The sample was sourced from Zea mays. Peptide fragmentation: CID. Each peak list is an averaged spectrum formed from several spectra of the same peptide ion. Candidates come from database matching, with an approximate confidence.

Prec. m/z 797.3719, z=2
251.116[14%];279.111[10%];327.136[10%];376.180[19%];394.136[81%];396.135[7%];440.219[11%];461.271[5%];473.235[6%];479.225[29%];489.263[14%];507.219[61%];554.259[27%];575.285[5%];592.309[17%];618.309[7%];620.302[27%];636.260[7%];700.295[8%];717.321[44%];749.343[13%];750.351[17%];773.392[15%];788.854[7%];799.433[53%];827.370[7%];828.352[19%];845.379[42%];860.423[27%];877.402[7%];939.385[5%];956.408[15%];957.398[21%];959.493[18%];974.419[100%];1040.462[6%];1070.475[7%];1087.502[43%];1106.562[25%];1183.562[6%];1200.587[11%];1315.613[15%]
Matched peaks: 327.136 (y3 +NGH), 440.219 (y4 +L), 554.259 (y5 +N), 717.321 (y6 +Y), 845.379 (y7 +Q), 974.419 (y8 +E), 1087.502 (y9 +I), 1200.587 (y10 +L), 1315.613 (y11 +D), 279.111 (b2 +MF), 394.136 (b3 +D), 507.219 (b4 +L), 620.302 (b5 +I), 749.343 (b6 +E), 877.402 (b7 +Q), 1040.462 (b8 +Y), 700.295 (y6-17), 828.352 (y7-17), 956.408 (y8-18), 957.398 (y8-17), 1070.475 (y9-17), 1183.562 (y10-17), 251.116 (a2), 479.225 (a4), 592.309 (a5), 788.854 (parent-17^2), 376.180 (FDL internal), 489.263 (FDLI internal)
Suggested sequence: MFDLIEQYNLNGH [0.99]
Modifications: none
Intensity explained: 77%
Bonds covered: 9 of 12
Protein's organism: Zea mays
Residues whose order the peaks leave open: M1-F2, N11-H13